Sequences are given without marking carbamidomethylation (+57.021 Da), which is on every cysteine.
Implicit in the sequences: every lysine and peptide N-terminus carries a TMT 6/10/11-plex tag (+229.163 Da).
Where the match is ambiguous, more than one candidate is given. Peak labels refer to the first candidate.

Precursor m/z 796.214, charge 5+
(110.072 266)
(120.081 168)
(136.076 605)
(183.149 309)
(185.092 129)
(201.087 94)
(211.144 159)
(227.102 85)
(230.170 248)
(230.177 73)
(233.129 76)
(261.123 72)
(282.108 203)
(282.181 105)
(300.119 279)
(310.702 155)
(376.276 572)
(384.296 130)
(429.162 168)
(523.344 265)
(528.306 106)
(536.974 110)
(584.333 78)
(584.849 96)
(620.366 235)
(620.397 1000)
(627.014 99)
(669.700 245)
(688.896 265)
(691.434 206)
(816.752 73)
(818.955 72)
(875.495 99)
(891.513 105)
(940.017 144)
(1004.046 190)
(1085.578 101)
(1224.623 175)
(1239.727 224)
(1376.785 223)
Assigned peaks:
- imm. H, 110.072
- imm. F, 120.081
- imm. Y, 136.076
- int. PI-CO, 183.149
- int. PS, 185.092
- int. AE, 201.087
- int. PI, 211.144
- int. EP, 227.102
- tag ion, 230.170
- int. PY-CO, 233.129
- int. PY, 261.123
- int. DPS-H2O, 282.108
- int. PIA, 282.181
- int. DPS, 300.119
- y3 2+, 310.702
- y1, 376.276
- int. PSDE, 429.162
- y2, 523.344
- b7 2+, 528.306
- b8 2+, 584.849
- b9 2+, 620.366
- y3, 620.397
- b14 3+, 627.014
- b15 3+, 669.700
- b10 2+, 688.896
- y4, 691.434
- b18 3+, 816.752
- b12 2+, 818.955
- b13 2+, 875.495
- y6, 891.513
- b14 2+, 940.017
- b15 2+, 1004.046
- b16 2+, 1085.578
- b18 2+, 1224.623
- b9, 1239.727
- b10, 1376.785
Proposed peptide: RIEVEQALAHPYLEQYYDPSDEPIAEAPFK
Confidence in the match: 99%
Modifications: only the fixed ones
Elemental formula: C177[13C]8H276N40[15N]2O55
Matched intensity: 95%
Source protein: Mitogen-activated protein kinase 1 (MAPK1, P28482)
Position in protein: 301-330
Organism: Homo sapiens
Precursor neutral mass: 3976.034 Da
Residues whose order the peaks leave open: R1-A7, P11-Y12, Y17-D18, P19-I24, A25-E26

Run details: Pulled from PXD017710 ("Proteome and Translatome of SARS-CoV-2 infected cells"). Species: Homo sapiens. Experimental condition: run type: fraction series; material: cells; fraction: 3. Protein cleavage by trypsin. Instrument and fragmentation method: Q Exactive HF, HCD.